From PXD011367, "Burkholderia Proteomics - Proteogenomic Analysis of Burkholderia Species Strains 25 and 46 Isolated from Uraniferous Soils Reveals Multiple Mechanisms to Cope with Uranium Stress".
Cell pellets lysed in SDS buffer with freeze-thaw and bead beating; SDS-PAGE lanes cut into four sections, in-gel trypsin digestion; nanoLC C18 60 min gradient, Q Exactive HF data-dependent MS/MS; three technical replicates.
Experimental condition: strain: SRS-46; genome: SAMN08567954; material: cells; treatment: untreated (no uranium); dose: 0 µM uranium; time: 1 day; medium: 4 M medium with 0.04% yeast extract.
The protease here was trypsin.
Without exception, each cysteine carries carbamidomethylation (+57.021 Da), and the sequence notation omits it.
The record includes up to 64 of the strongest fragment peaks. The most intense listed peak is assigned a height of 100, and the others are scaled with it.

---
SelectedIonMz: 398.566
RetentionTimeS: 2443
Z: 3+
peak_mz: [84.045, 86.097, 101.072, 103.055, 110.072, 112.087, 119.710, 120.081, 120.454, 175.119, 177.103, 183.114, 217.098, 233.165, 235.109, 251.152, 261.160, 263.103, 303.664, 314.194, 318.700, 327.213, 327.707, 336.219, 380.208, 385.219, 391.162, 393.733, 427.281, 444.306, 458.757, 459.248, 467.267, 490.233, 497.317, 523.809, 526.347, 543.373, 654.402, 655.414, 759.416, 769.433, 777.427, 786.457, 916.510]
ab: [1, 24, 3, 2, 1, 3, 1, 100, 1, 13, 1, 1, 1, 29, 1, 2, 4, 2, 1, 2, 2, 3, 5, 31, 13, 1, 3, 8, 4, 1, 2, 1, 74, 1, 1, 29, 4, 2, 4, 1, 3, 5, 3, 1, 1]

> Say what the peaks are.
84.045: imm Q-NH3
86.097: imm L/I
101.072: imm Q
112.087: imm R-NH3
120.081: imm F
175.119: y1+
233.165: a2+
235.109: internal FD-CO
261.160: b2+
263.103: internal FD
314.194: y2-NH3+
327.707: y5-NH3++
336.219: y5++
385.219: y6-NH3++
391.162: internal FDQ
393.733: y6++
427.281: y3-NH3+
444.306: y3+
458.757: y7-NH3++
467.267: y7++
490.233: internal FDQV
497.317: internal QVIR
523.809: y8++
526.347: y4-NH3+
543.373: y4+
654.402: y5-NH3+
769.433: y6-NH3+
786.457: y6+

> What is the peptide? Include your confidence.
FLFDQVIRR, 99%

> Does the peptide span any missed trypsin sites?
The sequence shows 1: after R8.